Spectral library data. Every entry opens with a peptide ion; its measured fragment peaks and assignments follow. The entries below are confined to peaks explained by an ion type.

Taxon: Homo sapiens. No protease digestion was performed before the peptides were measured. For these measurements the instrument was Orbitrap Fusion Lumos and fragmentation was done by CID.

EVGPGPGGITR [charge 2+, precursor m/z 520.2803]
175.119 4 y(1)
201.123 4 a(2)
211.108 4 b(2)-H2O
229.118 1 b(2)
276.166 20 y(2)
300.677 4 y(6)++
329.187 2 y(7)++
377.714 61 y(8)++
389.250 6 y(3)
397.219 5 y(9)-H2O++
406.225 100 y(9)++
422.203 20 b(5)-H2O
446.273 9 y(4)
503.295 3 y(5)
576.277 6 b(7)-H2O
600.347 33 y(6)
633.301 7 b(8)-H2O
657.368 7 y(7)
746.384 13 b(9)-H2O
754.421 10 y(8)
811.443 16 y(9)
847.431 3 b(10)-H2O
Certainty: 0.99

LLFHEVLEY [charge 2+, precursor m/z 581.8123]
182.081 23 y(1)
215.139 2 internal-LE-CO
227.175 1 b(2)
243.134 9 internal-LE
293.113 26 y(2)-H2O
311.124 10 y(2)
406.197 1 y(3)-H2O
424.207 8 y(3)
426.754 1 b(7)++
482.274 1 b(8)-H2O++
491.274 27 b(8)++
640.348 1 b(5)
739.416 24 b(6)
852.499 48 b(7)
936.439 5 y(7)
981.542 100 b(8)
Certainty: 0.98

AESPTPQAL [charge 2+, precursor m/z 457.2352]
173.092 2 a(2)
201.087 6 b(2)
203.138 3 y(2)
288.118 15 b(3)
385.172 2 b(4)
411.226 6 y(4)-NH3
428.250 100 y(4)
468.208 16 b(5)-H2O
486.219 74 b(5)
529.299 3 y(5)
583.277 3 b(6)
626.350 16 y(6)
693.321 2 b(7)-H2O
695.374 5 y(7)-H2O
711.331 12 b(7)
764.356 2 b(8)-H2O
782.366 13 b(8)
Certainty: 0.99

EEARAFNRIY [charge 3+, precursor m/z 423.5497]
120.081 8 immonium F
136.076 17 immonium Y
182.081 50 y(1)
231.098 7 a(2)
241.082 6 b(2)-H2O
283.157 4 y(4)++
343.666 24 b(6)-H2O++
451.265 6 y(3)
468.220 13 b(4)-H2O
470.260 10 y(7)++
478.737 3 b(8)-H2O++
505.778 10 y(8)++
535.281 72 b(9)-H2O++
539.257 65 b(5)-H2O
557.267 5 b(5)
565.309 100 y(4)
712.377 6 y(5)
Certainty: 0.99

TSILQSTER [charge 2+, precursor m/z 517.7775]
175.119 8 y(1)
189.087 8 b(2)
284.160 47 b(3)-H2O
302.170 16 b(3)
304.161 7 y(2)
387.259 9 a(4)
397.244 6 b(4)-H2O
405.208 12 y(3)
414.733 3 y(7)-H2O++
415.228 4 y(7)-NH3++
415.255 23 b(4)
423.737 19 y(7)++
492.240 57 y(4)
525.303 8 b(5)-H2O
543.313 18 b(5)
602.290 6 y(5)-H2O
620.299 82 y(5)
715.372 6 y(6)-H2O
733.384 100 y(6)
846.468 36 y(7)
Certainty: 0.99